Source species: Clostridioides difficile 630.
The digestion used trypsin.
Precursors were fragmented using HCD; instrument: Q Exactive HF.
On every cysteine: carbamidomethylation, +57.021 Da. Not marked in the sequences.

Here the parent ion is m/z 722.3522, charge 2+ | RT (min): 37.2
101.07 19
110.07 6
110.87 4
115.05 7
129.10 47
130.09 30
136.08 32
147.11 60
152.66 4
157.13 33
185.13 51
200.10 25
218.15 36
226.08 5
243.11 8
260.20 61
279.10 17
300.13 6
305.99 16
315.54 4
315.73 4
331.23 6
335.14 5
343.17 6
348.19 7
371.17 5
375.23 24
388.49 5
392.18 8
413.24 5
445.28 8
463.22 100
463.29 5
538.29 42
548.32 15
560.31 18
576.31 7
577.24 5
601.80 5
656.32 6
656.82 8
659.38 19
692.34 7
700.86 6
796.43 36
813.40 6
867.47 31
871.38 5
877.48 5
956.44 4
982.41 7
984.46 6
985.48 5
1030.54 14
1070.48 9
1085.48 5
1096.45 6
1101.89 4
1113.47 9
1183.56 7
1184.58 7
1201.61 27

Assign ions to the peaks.
147.11: y1 +K; 218.15: y2 +A; 331.23: y3 +I; 445.28: y4 +N; 560.31: y5 +D; 659.38: y6 +V; 796.43: y7 +H; 867.47: y8 +A; 1030.54: y9 +Y; 1201.61: y11 +GN; 115.05: b1 +(carb)-A; 243.11: b2 +Q; 300.13: b3 +G; 577.24: b5 +NY; 1113.47: b10; 129.10: y1-H2O; 130.09: y1-NH3; 1184.58: y11-NH3; 656.32: y12-H2O++; 656.82: y12-NH3++; 226.08: b2-NH3; 982.41: b9-NH3; 1096.45: b10-NH3; 1085.48: a10; 157.13: internal IA-CO; 185.13: internal IA; 335.14: internal GNY; 101.07: Imm-Q; 110.07: Imm-H; 136.08: Imm-Y

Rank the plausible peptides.
1. (carb)-AQGNYAHVDNIAK (85%)
2. something unlisted (15%)

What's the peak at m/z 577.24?
m/z 577.24: b5, the first 5 residues (AQGNY), charge 1+.

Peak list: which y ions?
y1, y2, y3, y4, y5, y6, y7, y8, y9 and y11.

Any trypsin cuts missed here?
Missed cleavages: none.